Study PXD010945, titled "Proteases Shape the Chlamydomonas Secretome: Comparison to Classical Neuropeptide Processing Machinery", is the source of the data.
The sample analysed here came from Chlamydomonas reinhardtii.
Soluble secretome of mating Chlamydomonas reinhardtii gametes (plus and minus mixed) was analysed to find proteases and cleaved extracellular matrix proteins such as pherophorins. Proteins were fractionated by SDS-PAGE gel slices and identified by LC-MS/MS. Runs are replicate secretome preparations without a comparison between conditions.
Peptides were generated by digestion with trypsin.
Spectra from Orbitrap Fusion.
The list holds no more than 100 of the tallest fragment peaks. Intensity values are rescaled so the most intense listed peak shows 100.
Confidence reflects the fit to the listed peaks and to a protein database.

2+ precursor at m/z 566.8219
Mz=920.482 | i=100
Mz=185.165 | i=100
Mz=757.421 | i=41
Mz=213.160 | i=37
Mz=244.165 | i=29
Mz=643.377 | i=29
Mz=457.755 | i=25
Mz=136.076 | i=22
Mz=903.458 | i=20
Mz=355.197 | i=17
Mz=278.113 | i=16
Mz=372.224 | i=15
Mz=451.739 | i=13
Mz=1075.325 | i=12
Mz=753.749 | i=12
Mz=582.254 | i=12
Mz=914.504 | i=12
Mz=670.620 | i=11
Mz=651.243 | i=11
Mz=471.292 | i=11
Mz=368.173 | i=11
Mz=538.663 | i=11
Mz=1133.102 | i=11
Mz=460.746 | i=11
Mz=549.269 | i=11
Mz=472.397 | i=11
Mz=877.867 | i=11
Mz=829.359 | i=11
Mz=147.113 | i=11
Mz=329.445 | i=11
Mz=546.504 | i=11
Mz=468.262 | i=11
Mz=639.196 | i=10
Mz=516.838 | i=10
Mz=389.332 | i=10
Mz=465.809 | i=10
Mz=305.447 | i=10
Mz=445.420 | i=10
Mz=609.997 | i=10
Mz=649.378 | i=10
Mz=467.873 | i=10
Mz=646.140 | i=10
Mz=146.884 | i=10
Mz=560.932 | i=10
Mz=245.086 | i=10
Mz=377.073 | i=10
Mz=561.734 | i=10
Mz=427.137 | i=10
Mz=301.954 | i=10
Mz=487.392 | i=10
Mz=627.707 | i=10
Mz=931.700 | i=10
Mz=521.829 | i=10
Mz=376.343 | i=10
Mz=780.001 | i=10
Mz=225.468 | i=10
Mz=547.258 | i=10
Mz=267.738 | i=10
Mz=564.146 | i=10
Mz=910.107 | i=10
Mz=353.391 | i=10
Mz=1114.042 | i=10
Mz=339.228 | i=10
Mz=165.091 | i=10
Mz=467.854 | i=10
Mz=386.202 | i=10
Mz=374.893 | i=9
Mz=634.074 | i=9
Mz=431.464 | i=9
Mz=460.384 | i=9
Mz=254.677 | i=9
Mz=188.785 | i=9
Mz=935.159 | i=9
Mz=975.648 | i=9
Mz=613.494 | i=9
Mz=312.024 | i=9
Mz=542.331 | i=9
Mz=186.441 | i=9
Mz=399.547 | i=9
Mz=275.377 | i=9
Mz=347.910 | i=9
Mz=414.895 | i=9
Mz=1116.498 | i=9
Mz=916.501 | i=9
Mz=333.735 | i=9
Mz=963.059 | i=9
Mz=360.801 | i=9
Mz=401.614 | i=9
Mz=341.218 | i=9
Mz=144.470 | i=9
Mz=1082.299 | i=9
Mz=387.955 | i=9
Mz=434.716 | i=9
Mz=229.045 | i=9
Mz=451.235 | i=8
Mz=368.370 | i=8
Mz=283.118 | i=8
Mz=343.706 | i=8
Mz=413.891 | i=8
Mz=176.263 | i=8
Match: LVYNTAVQPK (99%)
Modifications: none; Matched intensity: 36%; Backbone bonds with an ion: 8 of 9; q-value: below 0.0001; Protein: PUB domain-containing protein (CHLRE_02g116650v5, A8I2L8); Residues: 38-47; Species: Chlamydomonas reinhardtii
Ions assigned:
- 136.076: imm. Y
- 147.113: y1
- 185.165: a2
- 213.160: b2
- 244.165: y2
- 355.197: y3-NH3
- 372.224: y3
- 386.202: internal NTAV
- 451.739: y8-H2O++
- 460.746: y8++
- 471.292: y4
- 542.331: y5
- 643.377: y6
- 757.421: y7
- 903.458: y8-NH3
- 920.482: y8